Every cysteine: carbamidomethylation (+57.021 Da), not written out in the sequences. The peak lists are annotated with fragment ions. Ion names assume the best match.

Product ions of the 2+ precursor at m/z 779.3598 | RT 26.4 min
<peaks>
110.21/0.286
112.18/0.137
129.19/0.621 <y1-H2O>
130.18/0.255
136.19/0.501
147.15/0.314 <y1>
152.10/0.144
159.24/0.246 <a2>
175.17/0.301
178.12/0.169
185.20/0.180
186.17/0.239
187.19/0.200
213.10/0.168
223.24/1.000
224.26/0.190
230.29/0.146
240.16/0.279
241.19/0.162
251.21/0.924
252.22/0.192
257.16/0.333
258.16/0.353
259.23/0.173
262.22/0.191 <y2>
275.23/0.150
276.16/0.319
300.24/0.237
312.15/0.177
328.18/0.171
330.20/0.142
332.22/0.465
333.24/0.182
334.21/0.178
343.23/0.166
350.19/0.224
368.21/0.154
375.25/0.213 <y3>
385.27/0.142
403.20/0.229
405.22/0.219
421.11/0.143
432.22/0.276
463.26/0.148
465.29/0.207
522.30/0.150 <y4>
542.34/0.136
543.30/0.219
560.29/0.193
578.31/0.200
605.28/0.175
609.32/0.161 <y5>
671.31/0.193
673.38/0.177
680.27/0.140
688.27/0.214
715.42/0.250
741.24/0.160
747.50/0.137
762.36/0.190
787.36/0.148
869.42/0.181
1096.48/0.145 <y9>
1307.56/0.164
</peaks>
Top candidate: SVM[Oxidation]QEETQSFLDK (90%)
Molecular formula: C65H104N16O26S | Calculated mass: 1556.7028 Da | Matched intensity: 13% | Backbone bonds with an ion: 6 of 12 | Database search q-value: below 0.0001 | Taxon: Escherichia coli | Precursor neutral mass: 1556.705 Da

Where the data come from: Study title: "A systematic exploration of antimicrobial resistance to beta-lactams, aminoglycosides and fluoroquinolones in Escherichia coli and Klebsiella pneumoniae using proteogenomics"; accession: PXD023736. Derived from Escherichia coli. Sample details: material: cell pellet; medium: Mueller-Hinton II broth; time: overnight culture. The proteins underwent trypsin digestion. The instrument in this experiment was Orbitrap Fusion Lumos; ions were fragmented by HCD. Fragment tolerance: 0.5 m/z.